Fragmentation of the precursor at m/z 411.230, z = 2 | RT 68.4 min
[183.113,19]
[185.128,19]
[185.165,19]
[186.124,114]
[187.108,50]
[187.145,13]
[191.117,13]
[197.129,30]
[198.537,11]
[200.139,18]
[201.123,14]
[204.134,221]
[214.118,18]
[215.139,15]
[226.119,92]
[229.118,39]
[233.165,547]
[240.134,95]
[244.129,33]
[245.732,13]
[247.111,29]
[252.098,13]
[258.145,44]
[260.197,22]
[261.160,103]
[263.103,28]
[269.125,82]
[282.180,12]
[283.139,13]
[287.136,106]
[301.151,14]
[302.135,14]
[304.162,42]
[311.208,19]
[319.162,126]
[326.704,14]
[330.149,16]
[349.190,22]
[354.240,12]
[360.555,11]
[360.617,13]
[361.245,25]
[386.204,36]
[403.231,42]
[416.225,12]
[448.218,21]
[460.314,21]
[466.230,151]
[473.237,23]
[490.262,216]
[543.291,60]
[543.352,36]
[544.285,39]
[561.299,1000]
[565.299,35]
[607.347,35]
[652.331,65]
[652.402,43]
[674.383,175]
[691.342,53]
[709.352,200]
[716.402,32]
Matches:
#1 FLASVER: 0.99
PTMs: none
Calculated monoisotopic mass: 820.4443 Da
Bonds covered: 5 of 6
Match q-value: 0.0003
Annotated peaks:
185.128	internal LA
187.108	internal SV
201.123	internal VE-28
229.118	internal VE
233.165	a2
261.160	b2
287.136	y2-17
304.162	y2
386.204	y3-17
403.231	y3
473.237	y4-17
490.262	y4
543.291	y5-18
561.299	y5
674.383	y6
Probably mixed in: LGSVFDGK, charge 2, m/z 411.72; its peaks: y2 204.134, b3 258.145, y3 319.162, y4 466.230, y5 565.299, y6 652.331, y7 709.352

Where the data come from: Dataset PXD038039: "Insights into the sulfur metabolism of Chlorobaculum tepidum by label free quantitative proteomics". The sample is from Chlorobaculum tepidum TLS. Sample conditions: material: whole cell lysate; time: 40 hours post incubation. Protease: trypsin. Fragmented by HCD.